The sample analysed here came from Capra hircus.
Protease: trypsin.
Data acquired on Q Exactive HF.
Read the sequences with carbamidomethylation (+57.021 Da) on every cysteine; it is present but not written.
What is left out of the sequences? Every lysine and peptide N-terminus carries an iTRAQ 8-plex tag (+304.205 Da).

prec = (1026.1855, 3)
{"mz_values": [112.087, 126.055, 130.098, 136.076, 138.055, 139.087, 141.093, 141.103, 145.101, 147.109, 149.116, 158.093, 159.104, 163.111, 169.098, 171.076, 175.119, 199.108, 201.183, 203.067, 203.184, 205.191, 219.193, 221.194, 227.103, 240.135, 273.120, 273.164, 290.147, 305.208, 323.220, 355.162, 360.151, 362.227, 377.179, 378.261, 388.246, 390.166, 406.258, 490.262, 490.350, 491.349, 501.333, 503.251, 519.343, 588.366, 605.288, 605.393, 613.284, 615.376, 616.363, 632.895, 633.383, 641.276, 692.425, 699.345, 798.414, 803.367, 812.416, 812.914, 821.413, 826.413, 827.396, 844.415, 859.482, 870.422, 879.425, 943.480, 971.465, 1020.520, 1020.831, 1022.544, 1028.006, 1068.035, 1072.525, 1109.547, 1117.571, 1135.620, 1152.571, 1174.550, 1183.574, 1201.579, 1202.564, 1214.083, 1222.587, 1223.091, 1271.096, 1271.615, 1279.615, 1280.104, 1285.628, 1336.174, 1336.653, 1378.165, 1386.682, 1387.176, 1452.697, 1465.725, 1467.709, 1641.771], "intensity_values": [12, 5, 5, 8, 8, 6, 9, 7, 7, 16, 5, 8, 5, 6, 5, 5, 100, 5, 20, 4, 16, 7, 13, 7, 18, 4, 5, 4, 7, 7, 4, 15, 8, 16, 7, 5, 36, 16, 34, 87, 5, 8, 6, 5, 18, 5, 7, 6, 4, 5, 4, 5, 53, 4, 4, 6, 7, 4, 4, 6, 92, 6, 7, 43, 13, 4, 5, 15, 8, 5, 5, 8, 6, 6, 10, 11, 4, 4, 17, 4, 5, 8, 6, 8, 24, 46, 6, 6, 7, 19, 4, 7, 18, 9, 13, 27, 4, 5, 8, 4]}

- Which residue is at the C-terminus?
  It is arginine (R).

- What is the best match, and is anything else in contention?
  TLNPEYLGQDGVQREEVPAADLSDR
P(correct): 0.99
Close rivals: none in contention

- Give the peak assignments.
  112.087 = imm(R-NH3), 136.076 = imm(Y), 141.103 = int PA-CO, 158.093 = y1-NH3, 169.098 = int PA, 175.119 = y1, 199.108 = int PE-CO, 203.067 = int SD, 227.103 = int PE, 240.135 = int PAA, 273.120 = y2-NH3, 290.147 = y2, 355.162 = int PAAD, 360.151 = y3-NH3, 377.179 = y3, 378.261 = a1, 390.166 = int PEY, 406.258 = b1, 490.262 = y4, 491.349 = a2, 501.333 = b2-H2O, 503.251 = int PEYL, 519.343 = b2, 605.288 = y5, 605.393 = a3, 615.376 = b3-H2O, 616.363 = b3-NH3, 633.383 = b3, 821.413 = y15(2+), 826.413 = y8-H2O, 827.396 = y8-NH3, 844.415 = y8, 859.482 = b5, 943.480 = y9, 971.465 = y18(2+), 1020.520 = p-NH3(3+), 1022.544 = b6, 1028.006 = y19(2+), 1072.525 = y10, 1109.547 = y20(2+), 1135.620 = b7, 1201.579 = y11, 1214.083 = y22-NH3(2+), 1222.587 = y22(2+), 1223.091 = y22(2+)+i, 1271.096 = y23-NH3(2+), 1279.615 = y23(2+), 1285.628 = b21-NH3(2+), 1467.709 = y13-H2O

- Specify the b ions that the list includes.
  b1, b2, b3, b5, b6 and b7.